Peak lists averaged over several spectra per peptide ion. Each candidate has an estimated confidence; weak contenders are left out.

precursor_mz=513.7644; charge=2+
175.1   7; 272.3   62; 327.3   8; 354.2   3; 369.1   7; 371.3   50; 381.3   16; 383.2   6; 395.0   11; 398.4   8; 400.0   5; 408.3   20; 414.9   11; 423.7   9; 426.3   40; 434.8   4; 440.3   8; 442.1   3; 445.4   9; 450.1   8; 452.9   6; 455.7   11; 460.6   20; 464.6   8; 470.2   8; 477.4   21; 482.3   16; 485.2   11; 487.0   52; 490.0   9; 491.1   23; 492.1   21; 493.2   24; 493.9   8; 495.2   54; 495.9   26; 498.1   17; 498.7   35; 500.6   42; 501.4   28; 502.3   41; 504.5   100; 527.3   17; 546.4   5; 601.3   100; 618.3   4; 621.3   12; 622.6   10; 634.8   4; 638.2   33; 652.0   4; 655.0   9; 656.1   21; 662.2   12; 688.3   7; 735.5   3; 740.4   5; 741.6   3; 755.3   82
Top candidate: Q(-17.03)NTVTEVPR
Conf.: firm
Theoretical neutral mass: 1025.5142 Da
Intensity explained: 45%
Bond coverage: 6 of 8
Protein: Probable 26S proteasome regulatory subunit rpn3 (rpn3, O42897)
Species: Schizosaccharomyces pombe
Order taken from the database: Q1-T3
Ions assigned:
175.1   7 "y1"; 272.3   62 "y2"; 327.3   8 "b3"; 354.2   3 "y3-NH3"; 369.1   7 "?"; 371.3   50 "y3"; 381.3   16 "?"; 383.2   6 "?"; 395.0   11 "?"; 398.4   8 "?"; 400.0   5 "?"; 408.3   20 "b4-H2O"; 414.9   11 "?"; 423.7   9 "?"; 426.3   40 "b4"; 434.8   4 "?"; 440.3   8 "?"; 442.1   3 "?"; 445.4   9 "?"; 450.1   8 "?"; 452.9   6 "?"; 455.7   11 "?"; 460.6   20 "?"; 464.6   8 "?"; 470.2   8 "?"; 477.4   21 "?"; 482.3   16 "y4-H2O"; 485.2   11 "?"; 487.0   52 "?"; 490.0   9 "?"; 491.1   23 "?"; 492.1   21 "?"; 493.2   24 "?"; 493.9   8 "?"; 495.2   54 "?"; 495.9   26 "?"; 498.1   17 "?"; 498.7   35 "?"; 500.6   42 "y4"; 501.4   28 "?"; 502.3   41 "?"; 504.5   100 "precursor-H2O 2+"; 527.3   17 "b5"; 546.4   5 "?"; 601.3   100 "y5"; 618.3   4 "?"; 621.3   12 "?"; 622.6   10 "?"; 634.8   4 "?"; 638.2   33 "?"; 652.0   4 "?"; 655.0   9 "?"; 656.1   21 "?"; 662.2   12 "?"; 688.3   7 "?"; 735.5   3 "?"; 740.4   5 "?"; 741.6   3 "?"; 755.3   82 "b7"

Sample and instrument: The sample derives from Schizosaccharomyces pombe. The fragmentation method was CID. Fragments were measured at unit resolution, so match them within 0.5 m/z.